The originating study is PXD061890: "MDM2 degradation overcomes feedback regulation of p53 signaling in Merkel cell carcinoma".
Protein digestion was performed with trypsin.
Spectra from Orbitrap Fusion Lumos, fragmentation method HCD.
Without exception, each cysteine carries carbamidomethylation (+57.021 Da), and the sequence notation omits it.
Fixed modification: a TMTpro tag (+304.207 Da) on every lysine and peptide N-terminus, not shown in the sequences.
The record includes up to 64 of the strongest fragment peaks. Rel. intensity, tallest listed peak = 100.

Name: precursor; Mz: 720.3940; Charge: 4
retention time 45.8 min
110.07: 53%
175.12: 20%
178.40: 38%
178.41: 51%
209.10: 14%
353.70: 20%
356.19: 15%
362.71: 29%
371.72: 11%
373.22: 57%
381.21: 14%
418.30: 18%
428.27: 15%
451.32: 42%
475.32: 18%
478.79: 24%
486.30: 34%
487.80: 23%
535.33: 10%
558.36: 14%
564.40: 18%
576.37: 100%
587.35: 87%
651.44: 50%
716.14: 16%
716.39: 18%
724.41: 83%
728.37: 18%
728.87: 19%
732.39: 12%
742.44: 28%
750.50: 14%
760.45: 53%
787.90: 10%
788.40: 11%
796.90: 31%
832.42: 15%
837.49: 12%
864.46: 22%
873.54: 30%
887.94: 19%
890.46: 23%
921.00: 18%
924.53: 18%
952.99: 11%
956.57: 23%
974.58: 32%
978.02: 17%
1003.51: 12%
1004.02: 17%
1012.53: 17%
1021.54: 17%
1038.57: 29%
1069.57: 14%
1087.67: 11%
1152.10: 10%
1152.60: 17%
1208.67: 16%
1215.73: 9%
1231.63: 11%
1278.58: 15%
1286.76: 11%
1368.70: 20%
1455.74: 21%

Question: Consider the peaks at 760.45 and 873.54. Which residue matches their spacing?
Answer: The gap amounts to 113.09; the matching residue is leucine or isoleucine (L/I) at residue mass 113.08.

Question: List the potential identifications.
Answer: LGTPSLTLQAHSCGINSLHTLPTR, probability 0.99

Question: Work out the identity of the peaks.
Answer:
110.07 immonium H
175.12 y1
209.10 int(AH)
353.70 y6-H2O²⁺
356.19 y3-NH3
362.71 y6²⁺
373.22 y3
418.30 b1
475.32 b2
486.30 y4
558.36 b3-H2O
576.37 b3
587.35 y5
716.14 p-NH3⁴⁺
716.39 p-NH3⁴⁺ iso1
724.41 y6
728.37 y13²⁺
728.87 y13²⁺ iso1
742.44 b5-H2O
760.45 b5
787.90 y14-H2O²⁺
788.40 y14-H2O²⁺ iso1
796.90 y14²⁺
832.42 y15²⁺
837.49 y7
864.46 b14²⁺
873.54 b6
887.94 y16-NH3²⁺
921.00 b15²⁺
924.53 y8
952.99 y17²⁺
956.57 b7-H2O
974.58 b7
978.02 b16²⁺
1003.51 y18²⁺
1004.02 y18²⁺ iso1
1012.53 b17-H2O²⁺
1021.54 b17²⁺
1038.57 y9
1069.57 b18-NH3²⁺
1087.67 b8
1152.10 y21²⁺
1152.60 y21²⁺ iso1
1208.67 y11
1215.73 b9
1286.76 b10
1368.70 y12
1455.74 y13

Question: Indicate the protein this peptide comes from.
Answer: tRNA (34-2'-O)-methyltransferase regulator WDR6 (WDR6, Q9NNW5), residues 969 to 992.

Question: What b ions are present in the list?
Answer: b1, b2, b3, b5, b6, b7, b8, b9, b10, b14, b15, b16 and b17.

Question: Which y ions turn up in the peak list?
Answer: y1, y3, y4, y5, y6, y7, y8, y9, y11, y12, y13, y14, y15, y17, y18 and y21.

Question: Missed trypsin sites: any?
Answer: No.